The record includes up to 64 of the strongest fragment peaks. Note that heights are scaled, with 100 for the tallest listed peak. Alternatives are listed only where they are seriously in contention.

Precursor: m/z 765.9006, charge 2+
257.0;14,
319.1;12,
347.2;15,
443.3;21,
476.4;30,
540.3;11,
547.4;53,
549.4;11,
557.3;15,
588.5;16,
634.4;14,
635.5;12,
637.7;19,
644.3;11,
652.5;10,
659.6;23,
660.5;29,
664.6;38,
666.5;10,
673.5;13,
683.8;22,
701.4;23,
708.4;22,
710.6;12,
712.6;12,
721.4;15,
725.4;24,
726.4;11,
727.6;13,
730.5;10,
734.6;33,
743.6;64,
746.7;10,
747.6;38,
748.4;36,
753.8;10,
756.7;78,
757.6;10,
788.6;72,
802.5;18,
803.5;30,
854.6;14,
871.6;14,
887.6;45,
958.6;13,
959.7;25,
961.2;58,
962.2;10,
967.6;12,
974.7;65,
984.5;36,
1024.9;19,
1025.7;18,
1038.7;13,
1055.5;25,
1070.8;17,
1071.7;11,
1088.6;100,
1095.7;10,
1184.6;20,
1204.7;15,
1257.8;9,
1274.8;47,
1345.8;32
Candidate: (cam)-GAAWNSVQIAESLK (likely, 75%)
What each peak is:
257.0;14 "?",
319.1;12 "?",
347.2;15 "y3",
443.3;21 "b4",
476.4;30 "y4",
540.3;11 "b5-17",
547.4;53 "y5",
549.4;11 "?",
557.3;15 "b5",
588.5;16 "?",
634.4;14 "?",
635.5;12 "?",
637.7;19 "?",
644.3;11 "b6",
652.5;10 "?",
659.6;23 "?",
660.5;29 "y6",
664.6;38 "?",
666.5;10 "?",
673.5;13 "y12(2+)",
683.8;22 "?",
701.4;23 "?",
708.4;22 "?",
710.6;12 "?",
712.6;12 "?",
721.4;15 "?",
725.4;24 "b7-18",
726.4;11 "?",
727.6;13 "?",
730.5;10 "?",
734.6;33 "?",
743.6;64 "?",
746.7;10 "?",
747.6;38 "?",
748.4;36 "?",
753.8;10 "?",
756.7;78 "precursor-18(2+)",
757.6;10 "?",
788.6;72 "y7",
802.5;18 "?",
803.5;30 "?",
854.6;14 "?",
871.6;14 "b8",
887.6;45 "y8",
958.6;13 "?",
959.7;25 "?",
961.2;58 "?",
962.2;10 "?",
967.6;12 "b9-17",
974.7;65 "y9",
984.5;36 "b9",
1024.9;19 "?",
1025.7;18 "?",
1038.7;13 "b10-17",
1055.5;25 "b10",
1070.8;17 "?",
1071.7;11 "?",
1088.6;100 "y10",
1095.7;10 "?",
1184.6;20 "b11",
1204.7;15 "?",
1257.8;9 "?",
1274.8;47 "y11",
1345.8;32 "y12"

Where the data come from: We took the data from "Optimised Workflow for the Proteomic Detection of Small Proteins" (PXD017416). Sample from Bacillus subtilis subsp. subtilis str. 168. The sample: strain: 168 trp+; material: cells; extract: trypsin digest; method: LTQ Orbitrap Elite, CID. The sample was digested using trypsin. Fragmentation was carried out by CID. Low-resolution MS/MS; allow 0.5 m/z on fragment masses.